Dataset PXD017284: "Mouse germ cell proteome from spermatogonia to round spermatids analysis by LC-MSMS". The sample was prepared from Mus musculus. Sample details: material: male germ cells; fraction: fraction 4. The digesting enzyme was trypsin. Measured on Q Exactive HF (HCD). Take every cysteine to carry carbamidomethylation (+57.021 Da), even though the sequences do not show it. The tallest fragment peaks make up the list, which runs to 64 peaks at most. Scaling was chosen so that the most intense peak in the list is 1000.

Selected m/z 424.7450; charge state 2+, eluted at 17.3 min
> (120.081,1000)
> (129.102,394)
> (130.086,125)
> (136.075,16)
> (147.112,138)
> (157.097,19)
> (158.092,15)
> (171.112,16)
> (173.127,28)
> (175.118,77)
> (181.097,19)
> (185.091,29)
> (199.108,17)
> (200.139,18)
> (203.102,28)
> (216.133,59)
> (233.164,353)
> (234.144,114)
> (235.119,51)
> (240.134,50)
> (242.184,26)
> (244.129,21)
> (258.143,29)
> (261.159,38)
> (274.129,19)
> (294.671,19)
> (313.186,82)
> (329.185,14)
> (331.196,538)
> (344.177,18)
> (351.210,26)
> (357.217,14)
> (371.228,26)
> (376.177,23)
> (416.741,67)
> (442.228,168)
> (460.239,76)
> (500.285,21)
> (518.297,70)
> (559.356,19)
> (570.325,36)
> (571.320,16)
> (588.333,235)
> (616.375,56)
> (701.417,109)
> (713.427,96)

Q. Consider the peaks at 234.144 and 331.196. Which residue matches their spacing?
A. The peaks are 97.052 apart, matching proline (P) with residue mass 97.053.

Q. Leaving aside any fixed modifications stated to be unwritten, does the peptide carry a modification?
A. The answer is no.

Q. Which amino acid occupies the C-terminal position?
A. Lysine, symbol K.

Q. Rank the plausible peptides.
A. FLKEPSK, near certain, 99%

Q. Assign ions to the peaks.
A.
imm. F: 120.081
y1-H2O: 129.102
y1-NH3: 130.086
y1: 147.112
internal PS-CO: 157.097
internal PS: 185.091
y2-H2O: 216.133
a2: 233.164
y2: 234.144
internal KE-H2O: 240.134
internal LK: 242.184
internal KE: 258.143
b2: 261.159
y5++: 294.671
y3-H2O: 313.186
y3: 331.196
y6++: 351.210
internal LKE: 371.228
y4-H2O: 442.228
y4: 460.239
b4-H2O: 500.285
b4: 518.297
y5-H2O: 570.325
y5: 588.333
y6: 701.417

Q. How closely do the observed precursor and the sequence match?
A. Theory gives m/z 424.7475; the error is then -5.8 ppm.

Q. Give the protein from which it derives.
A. Protein maelstrom homolog (Mael, Q8BVN9), residues 257 to 263.

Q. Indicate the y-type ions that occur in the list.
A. y1, y2, y3, y4, y5 and y6.